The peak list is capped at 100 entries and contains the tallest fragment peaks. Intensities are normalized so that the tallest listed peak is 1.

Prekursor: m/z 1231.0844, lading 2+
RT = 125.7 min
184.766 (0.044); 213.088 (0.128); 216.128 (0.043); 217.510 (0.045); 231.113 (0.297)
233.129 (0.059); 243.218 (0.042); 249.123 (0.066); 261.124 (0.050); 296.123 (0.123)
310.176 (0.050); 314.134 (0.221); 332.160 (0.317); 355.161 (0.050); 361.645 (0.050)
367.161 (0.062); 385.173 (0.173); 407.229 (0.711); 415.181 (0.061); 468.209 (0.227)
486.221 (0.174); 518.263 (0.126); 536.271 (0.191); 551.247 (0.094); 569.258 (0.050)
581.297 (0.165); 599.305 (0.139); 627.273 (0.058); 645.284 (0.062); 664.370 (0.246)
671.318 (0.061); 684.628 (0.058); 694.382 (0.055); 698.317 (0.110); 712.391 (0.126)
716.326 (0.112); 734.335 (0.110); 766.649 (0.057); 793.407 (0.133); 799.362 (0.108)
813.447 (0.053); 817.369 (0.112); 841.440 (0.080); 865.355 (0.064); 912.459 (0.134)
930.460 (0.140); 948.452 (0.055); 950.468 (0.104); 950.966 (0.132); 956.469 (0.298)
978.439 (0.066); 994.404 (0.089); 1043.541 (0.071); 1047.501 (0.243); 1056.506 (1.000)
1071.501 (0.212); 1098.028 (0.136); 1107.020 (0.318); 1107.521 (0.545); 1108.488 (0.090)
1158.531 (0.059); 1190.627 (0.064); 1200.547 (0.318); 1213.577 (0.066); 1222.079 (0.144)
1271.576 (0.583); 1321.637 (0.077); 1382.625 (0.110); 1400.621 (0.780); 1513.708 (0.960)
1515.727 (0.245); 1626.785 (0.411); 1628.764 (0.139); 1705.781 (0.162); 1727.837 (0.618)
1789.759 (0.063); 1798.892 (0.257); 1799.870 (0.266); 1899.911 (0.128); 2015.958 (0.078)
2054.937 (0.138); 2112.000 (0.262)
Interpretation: FTTPDTATLLEAEDYEKEPYK
Estimated probability: 0.99
Mods: none; Chemical formula: C111H165N23O40; Calculated mass: 2460.1584 Da; Precursor error: -1.7 ppm; Matched intensity: 78%; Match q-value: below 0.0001; From protein: Beta sliding clamp (dnaN, O67725); Position in protein: 335-355; Protein's organism: Aquifex aeolicus
What each peak is:
internal-PD: 213.088
b2-18: 231.113
internal-PY-28: 233.129
b2: 249.123
internal-PY: 261.124
internal-TPD-18: 296.123
y2: 310.176
internal-TPD: 314.134
b3-18: 332.160
internal-PDTA: 385.173
y3: 407.229
internal-TTPD: 415.181
internal-PDTAT: 486.221
y4-18: 518.263
y4: 536.271
internal-PDTATL: 599.305
b6-18: 645.284
y5: 664.370
b7-18: 716.326
b7: 734.335
y6: 793.407
b8-18: 817.369
b9-18: 930.460
y16^2: 950.468
y16^2+i: 950.966
y7: 956.469
b10-18: 1043.541
y18-18^2: 1047.501
y18^2: 1056.506
y8: 1071.501
y19-18^2: 1098.028
y19^2: 1107.020
y19^2+i: 1107.521
y9: 1200.547
parent-18^2: 1222.079
y10: 1271.576
y11-18: 1382.625
y11: 1400.621
y12: 1513.708
y13: 1626.785
y14: 1727.837
y15: 1798.892
y16: 1899.911
b18: 2054.937
y18: 2112.000

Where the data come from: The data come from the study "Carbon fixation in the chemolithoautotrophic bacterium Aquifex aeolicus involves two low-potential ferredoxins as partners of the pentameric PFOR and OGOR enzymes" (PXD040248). Source organism: Aquifex aeolicus. Experimental condition: strain: VF5; material: cells; medium: SME mineral medium with thiosulfate under H2/CO2; time: late exponential phase; extract: total protein extract (5% SDS), S-Trap digestion. The proteins underwent trypsin digestion. How were the spectra acquired? On Q Exactive, using HCD.